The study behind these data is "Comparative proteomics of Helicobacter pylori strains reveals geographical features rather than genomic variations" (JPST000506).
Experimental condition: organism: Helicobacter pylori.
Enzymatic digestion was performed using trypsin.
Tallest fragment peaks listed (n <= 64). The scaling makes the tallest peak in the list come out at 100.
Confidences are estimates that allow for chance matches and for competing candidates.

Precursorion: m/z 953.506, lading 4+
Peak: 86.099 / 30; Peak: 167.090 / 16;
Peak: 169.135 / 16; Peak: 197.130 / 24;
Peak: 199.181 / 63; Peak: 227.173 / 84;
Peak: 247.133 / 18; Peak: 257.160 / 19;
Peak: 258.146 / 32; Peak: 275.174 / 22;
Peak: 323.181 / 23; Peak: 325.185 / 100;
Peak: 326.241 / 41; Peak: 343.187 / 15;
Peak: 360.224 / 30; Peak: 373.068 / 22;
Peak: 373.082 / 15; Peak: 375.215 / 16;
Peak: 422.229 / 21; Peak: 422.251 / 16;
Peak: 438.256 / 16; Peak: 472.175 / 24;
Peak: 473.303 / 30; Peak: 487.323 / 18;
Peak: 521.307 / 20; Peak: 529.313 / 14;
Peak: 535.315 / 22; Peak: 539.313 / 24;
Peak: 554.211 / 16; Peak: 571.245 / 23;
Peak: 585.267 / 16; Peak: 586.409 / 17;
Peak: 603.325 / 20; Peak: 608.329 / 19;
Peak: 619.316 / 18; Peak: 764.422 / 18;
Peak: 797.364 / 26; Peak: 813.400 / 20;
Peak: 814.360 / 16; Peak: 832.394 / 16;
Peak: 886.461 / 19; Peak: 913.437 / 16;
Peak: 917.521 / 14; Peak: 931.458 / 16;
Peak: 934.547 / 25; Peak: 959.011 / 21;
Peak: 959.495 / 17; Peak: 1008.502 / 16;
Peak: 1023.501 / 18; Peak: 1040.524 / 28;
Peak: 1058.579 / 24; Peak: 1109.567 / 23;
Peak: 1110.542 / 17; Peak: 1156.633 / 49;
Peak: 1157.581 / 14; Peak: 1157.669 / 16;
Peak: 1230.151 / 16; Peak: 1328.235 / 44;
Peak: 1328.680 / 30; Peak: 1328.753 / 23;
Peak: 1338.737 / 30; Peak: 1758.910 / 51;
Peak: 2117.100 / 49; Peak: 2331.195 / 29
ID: LIVFLNENNVPVQLTSISAPEH(cam)KFEGLTQIFQK - less likely, 30%; alternatively LIVFLNENNVPVQLTSISAPE(cam)HKFEGLTQIFQK - less likely, 10%
Too few site-determining ions to place the modification firmly.
Neutral mass: 3809.995 Da
Fragment matches under the best match:
m/z 86.10: immonium L/I
m/z 169.14: internal VP-CO
m/z 197.13: internal VP
m/z 199.18: a(2)
m/z 227.17: b(2)
m/z 257.16: y(2)-H2O
m/z 258.15: y(2)-NH3
m/z 275.17: y(2)
m/z 323.18: internal H(cam)K
m/z 325.19: internal PVQ
m/z 326.24: b(3)
m/z 360.22: internal IVF
m/z 472.18: internal NENN
m/z 473.30: b(4)
m/z 535.32: y(4)
m/z 539.31: internal PVQLT
m/z 764.42: y(6)
m/z 917.52: y(8)-NH3
m/z 934.55: y(8)
m/z 959.01: y(16)++
m/z 1040.52: b(9)-NH3
m/z 1109.57: y(19)++
m/z 1156.63: b(10)
m/z 1230.15: y(21)++
m/z 1328.24: y(23)++
m/z 1338.74: y(11)
m/z 1758.91: y(14)
m/z 2117.10: y(18)
m/z 2331.20: y(20)